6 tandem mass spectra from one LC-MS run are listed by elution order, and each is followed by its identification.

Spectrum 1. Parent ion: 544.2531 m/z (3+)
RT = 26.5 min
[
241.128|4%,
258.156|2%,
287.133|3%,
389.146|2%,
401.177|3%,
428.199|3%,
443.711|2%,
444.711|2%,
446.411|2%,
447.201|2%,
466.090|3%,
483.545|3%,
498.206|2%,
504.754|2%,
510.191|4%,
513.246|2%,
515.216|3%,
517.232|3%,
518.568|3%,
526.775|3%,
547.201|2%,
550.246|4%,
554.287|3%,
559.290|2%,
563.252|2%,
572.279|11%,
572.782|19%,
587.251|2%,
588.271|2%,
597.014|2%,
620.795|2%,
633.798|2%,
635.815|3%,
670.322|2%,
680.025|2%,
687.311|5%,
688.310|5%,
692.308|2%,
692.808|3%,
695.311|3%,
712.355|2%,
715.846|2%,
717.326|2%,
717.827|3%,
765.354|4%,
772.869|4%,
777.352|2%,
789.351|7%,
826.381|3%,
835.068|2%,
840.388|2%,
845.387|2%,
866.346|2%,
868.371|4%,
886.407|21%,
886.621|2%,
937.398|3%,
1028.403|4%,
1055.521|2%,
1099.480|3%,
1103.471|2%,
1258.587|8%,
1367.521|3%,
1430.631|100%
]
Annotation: y4 = 563.252; y5 +E = 692.308; y6 +P = 789.351; y7 +P = 886.407; y7++ = 443.711; y9++ +TR = 572.279; y10 +D = 1258.587; y11++ +D = 687.311; y12 +G = 1430.631; y2-NH3 = 287.133; y8-NH3++ = 513.246; y10-H2O++ = 620.795; int. TR = 258.156; int. EC[Carbamidomethyl]V = 389.146
What it could be: {"SLGDDTRPPEC[Carbamidomethyl]VER": "99%"}
Precursor mass error: -2.6 ppm
Neutral mass: 1629.737 Da
Order taken from the database: S1-L2, T6-R7, C11-R14

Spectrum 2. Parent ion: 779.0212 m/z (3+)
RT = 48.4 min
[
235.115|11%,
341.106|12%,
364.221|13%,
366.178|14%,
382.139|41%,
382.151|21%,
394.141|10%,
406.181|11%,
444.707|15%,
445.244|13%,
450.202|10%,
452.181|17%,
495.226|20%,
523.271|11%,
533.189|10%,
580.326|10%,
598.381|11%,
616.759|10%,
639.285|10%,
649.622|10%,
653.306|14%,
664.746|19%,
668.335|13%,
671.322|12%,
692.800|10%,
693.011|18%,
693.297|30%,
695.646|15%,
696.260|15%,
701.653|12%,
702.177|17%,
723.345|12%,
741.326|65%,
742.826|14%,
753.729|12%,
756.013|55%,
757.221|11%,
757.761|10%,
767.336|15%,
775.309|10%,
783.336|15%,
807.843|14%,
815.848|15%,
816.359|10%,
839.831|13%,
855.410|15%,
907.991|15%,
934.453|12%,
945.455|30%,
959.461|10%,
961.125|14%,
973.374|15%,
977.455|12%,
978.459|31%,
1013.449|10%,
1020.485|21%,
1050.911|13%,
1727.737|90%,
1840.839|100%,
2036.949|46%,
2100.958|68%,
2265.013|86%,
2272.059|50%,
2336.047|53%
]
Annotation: y12++ = 692.800; y13++ +P = 741.326; y15 +VM[Oxidation] = 1727.737; y16 +L = 1840.839; y17++ +L = 977.455; y18 +M[Oxidation] = 2100.958; b3 +AYM[Oxidation] = 382.139; b4 +L = 495.226; y17-CH4SO++ = 945.455; y18-CH4SO = 2036.949; int. LHD = 366.178
What it could be: {"AYM[Oxidation]LLVM[Oxidation]PHEGSSLHDMESR": "90%"}
Precursor mass error: -1.1 ppm
Neutral mass: 2334.042 Da
Order taken from the database: A1-Y2, V6-M7, H9-R20

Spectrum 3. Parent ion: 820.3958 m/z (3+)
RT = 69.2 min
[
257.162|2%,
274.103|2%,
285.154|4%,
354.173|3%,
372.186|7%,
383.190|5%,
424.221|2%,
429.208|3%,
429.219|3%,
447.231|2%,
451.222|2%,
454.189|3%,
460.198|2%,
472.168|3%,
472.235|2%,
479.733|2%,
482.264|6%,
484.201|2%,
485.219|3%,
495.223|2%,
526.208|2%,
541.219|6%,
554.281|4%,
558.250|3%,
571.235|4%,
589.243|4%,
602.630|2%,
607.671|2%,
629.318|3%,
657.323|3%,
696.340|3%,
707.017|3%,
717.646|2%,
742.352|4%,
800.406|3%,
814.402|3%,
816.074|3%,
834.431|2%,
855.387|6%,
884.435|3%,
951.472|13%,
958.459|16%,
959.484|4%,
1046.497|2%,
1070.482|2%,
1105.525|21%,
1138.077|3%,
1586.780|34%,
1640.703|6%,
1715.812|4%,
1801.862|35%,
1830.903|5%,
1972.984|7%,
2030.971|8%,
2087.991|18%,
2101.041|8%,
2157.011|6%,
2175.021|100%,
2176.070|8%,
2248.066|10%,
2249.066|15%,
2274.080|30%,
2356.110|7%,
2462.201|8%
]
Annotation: y3 +YHK = 447.231; y7++ = 451.222; y8 +G = 958.459; y8++ = 479.733; y9 +F = 1105.525; y14 = 1586.780; y15 +E = 1715.812; y17++ +VS = 951.472; y18 +E = 2030.971; y19 +G = 2087.991; y20 +S = 2175.021; y21 +V = 2274.080; b3 +NAV = 285.154; b4 +S = 372.186; b5 +G = 429.208; b6 +E = 558.250; b7 +V = 657.323; y3-H2O = 429.219; y20-H2O = 2157.011; b4-H2O = 354.173; b6-NH3 = 541.219; b9-H2O = 855.387; a3 = 257.162; int. SGE = 274.103; int. EPVG = 383.190
What it could be: {"NAVSGEVSEPVGEVFGPEDLYHK": "99%"}
Precursor mass error: +0.1 ppm
Protein match: Uncharacterized LOC115179321 (LOC115179321, A0A674BEB9)
Neutral mass: 2458.166 Da
Order taken from the database: N1-A2, P10-V14, P17-L20, Y21-K23

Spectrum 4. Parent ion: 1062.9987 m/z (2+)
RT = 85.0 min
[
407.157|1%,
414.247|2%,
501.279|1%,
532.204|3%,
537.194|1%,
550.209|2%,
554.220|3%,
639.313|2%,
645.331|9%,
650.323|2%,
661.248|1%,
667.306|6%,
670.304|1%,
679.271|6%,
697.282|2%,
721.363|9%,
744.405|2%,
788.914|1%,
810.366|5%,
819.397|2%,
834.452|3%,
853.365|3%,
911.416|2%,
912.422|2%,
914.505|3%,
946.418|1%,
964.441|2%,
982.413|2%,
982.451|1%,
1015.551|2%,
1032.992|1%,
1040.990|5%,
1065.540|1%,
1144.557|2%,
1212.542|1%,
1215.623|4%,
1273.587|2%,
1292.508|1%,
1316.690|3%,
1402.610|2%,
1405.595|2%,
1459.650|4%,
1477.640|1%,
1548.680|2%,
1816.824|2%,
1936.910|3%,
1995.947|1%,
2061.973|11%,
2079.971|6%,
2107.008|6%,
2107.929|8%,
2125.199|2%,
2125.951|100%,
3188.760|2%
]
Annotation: y5 = 650.323; y6 +A = 721.363; y7 +I = 834.452; y9 +YM[Oxidation] = 1144.557; y10 +E = 1273.587; b3 +YQD = 407.157; b4 +F = 554.220; b5 +L = 667.306; b4-NH3 = 537.194; b8-NH3 = 964.441; a5 = 639.313
What it could be: {"YQDFLGKEYM[Oxidation]IAM[Oxidation]QSLR": "90%"}
Precursor mass error: -9.0 ppm
Neutral mass: 2123.983 Da
Order taken from the database: Y1-D3, G6-K7, Y9-M10, M13-R17

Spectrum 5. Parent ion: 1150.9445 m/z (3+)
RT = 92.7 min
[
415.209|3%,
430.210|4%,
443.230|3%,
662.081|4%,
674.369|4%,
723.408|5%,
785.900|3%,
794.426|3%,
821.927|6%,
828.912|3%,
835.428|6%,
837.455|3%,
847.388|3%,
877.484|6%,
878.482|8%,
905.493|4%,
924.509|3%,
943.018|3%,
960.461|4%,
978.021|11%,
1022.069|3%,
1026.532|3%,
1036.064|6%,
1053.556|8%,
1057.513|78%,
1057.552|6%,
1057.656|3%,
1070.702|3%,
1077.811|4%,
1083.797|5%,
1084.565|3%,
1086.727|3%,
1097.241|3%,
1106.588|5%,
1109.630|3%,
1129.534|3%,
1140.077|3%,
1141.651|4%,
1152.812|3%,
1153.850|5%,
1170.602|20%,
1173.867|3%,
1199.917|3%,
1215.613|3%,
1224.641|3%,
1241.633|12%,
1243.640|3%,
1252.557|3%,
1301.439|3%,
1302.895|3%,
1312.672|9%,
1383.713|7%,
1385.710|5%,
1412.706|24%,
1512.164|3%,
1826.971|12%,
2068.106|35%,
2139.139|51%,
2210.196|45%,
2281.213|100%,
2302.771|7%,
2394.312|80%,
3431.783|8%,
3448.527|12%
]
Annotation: y7 = 847.388; y8 +I = 960.461; y9 +P = 1057.513; y10 +L = 1170.602; y11 +A = 1241.633; y12 +A = 1312.672; y13 +A = 1383.713; y20++ = 1053.556; b8 = 877.484; b15++ = 821.927; b16++ +L = 878.482; b17 +A = 1826.971; b18++ +Q = 978.021; b19 +L = 2068.106; b20 +A = 2139.139; b21 +A = 2210.196; b22 +A = 2281.213; b23 +L = 2394.312
What it could be: {"VAAYLVLM[Oxidation]KDPQPAELAQLAAALPIEEDQQAK": "90%"}
Precursor mass error: +0.0 ppm
Neutral mass: 3449.812 Da
Order taken from the database: V1-M8, K9-Q12, P13-E15, E26-K32

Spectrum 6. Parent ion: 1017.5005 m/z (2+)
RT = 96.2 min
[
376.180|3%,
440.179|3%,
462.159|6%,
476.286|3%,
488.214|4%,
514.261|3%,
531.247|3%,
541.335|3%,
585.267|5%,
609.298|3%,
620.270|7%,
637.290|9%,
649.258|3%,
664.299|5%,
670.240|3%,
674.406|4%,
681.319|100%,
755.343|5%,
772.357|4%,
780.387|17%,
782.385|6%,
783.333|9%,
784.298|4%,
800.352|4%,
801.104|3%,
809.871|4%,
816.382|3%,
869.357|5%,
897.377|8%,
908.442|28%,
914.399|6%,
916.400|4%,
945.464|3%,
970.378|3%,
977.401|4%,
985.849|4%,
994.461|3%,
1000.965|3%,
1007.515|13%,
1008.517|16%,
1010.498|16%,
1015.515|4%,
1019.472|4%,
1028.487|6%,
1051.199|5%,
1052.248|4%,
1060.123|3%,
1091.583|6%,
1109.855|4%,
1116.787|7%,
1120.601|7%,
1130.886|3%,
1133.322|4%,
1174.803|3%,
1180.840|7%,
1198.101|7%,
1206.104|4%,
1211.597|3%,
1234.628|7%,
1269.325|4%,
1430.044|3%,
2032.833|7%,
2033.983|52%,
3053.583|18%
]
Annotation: y5 = 681.319; y6 +V = 780.387; y7 +Q = 908.442; y8 +V = 1007.515; y9 +I = 1120.601; y10 +N = 1234.628; b5 = 637.290; b6 +Y = 800.352; b7 +N = 914.399; y5-NH3 = 664.299; y10-NH3++ = 609.298; b5-NH3 = 620.270; b6-NH3 = 783.333; b7-NH3 = 897.377; a6 = 772.357; precursor = 2033.983; y8 13C = 1008.517
What it could be: {"FFIDNYNIVQVPMMFR": "90%"}
Precursor mass error: -1.9 ppm
Neutral mass: 2032.986 Da
Order taken from the database: F1-N5, P12-R16

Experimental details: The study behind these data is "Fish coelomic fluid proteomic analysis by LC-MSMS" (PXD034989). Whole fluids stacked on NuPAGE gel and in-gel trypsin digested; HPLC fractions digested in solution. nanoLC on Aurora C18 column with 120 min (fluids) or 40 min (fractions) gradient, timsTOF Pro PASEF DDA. For digestion, trypsin was used. Run on timsTOF Pro.